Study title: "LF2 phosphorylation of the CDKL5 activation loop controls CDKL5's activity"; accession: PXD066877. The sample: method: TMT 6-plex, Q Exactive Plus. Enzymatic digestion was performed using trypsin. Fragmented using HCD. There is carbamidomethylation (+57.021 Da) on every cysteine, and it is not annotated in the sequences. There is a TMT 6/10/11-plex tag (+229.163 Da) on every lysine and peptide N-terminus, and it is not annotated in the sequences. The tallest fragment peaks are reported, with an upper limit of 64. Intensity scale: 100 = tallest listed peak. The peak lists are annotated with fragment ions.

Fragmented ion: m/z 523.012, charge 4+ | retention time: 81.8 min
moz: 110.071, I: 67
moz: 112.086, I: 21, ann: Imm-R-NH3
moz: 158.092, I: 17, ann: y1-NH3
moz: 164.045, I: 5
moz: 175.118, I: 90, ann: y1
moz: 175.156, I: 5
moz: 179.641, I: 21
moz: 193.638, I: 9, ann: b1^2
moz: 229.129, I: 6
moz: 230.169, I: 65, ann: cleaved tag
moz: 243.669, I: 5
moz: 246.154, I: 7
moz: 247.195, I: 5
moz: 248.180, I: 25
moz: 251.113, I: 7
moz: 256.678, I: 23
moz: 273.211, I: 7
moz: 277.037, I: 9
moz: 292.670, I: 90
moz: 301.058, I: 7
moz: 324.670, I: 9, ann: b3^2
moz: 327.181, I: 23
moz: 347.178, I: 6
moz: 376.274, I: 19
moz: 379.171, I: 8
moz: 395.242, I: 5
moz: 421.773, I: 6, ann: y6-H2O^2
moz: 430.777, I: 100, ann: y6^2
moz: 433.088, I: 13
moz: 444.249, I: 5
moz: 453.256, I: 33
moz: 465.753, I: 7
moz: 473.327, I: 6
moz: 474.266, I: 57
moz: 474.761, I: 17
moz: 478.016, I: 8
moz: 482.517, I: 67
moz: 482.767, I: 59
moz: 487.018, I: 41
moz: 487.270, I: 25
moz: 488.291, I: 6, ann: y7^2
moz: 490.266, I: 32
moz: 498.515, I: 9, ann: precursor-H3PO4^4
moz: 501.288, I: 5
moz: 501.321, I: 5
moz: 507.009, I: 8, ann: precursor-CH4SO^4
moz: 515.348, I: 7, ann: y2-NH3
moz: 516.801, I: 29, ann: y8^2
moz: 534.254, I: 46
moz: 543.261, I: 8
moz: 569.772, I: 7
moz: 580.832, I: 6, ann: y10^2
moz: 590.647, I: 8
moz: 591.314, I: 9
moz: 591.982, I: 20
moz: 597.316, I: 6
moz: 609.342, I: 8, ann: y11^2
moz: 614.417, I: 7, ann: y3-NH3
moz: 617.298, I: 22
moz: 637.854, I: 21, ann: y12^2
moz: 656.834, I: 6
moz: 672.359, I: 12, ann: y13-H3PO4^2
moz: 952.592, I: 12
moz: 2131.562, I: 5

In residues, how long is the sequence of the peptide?
It contains 16 residues.

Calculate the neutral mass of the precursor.
With 1.00728 as the proton mass, (m/z − 1.00728) × 4 = 2088.019 Da.

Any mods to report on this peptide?
Yes. On the peptide: oxidation on M2 and phosphorylation on S4.

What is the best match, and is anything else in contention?
RM[+15.9949]DS[+79.9663]GGGAGDASAVKR (confidence 99%)

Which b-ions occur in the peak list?
b1 and b3.